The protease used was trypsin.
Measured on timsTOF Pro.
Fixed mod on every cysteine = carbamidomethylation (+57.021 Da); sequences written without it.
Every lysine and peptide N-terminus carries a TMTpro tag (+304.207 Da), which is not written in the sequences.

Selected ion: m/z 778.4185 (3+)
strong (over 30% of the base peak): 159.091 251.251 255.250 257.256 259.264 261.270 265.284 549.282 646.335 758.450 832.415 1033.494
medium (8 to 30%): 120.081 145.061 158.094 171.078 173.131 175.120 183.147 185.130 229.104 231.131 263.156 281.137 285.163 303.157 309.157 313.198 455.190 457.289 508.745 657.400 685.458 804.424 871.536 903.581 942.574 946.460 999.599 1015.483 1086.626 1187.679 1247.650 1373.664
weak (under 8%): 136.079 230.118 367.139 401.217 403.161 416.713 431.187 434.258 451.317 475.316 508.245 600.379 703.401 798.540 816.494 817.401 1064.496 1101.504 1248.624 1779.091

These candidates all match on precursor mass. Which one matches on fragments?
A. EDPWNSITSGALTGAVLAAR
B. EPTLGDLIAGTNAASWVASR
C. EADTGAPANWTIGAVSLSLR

Answer: A
The b and y ions that match come to 15 for A, 2 for B and 2 for C.

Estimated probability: 99%
Interpreted peaks: y1-NH3 158.094; imm W 159.091; y1 175.120; b1 434.258; b2 549.282; y6 600.379; b3 646.335; y7 657.400; y8 758.450; a4 804.424; b4 832.415; y9 871.536; y10 942.574; b5 946.460; y11 999.599; b6-H2O 1015.483; b6 1033.494; y12 1086.626; y13 1187.679; b10-H2O 1373.664
Probably mixed in: IGPILDNSTLQSEVKPILEK, charge 4, m/z 777.47; its peaks: y1 451.317; b4 685.458; b5 798.540; y5 903.581; y10 1779.091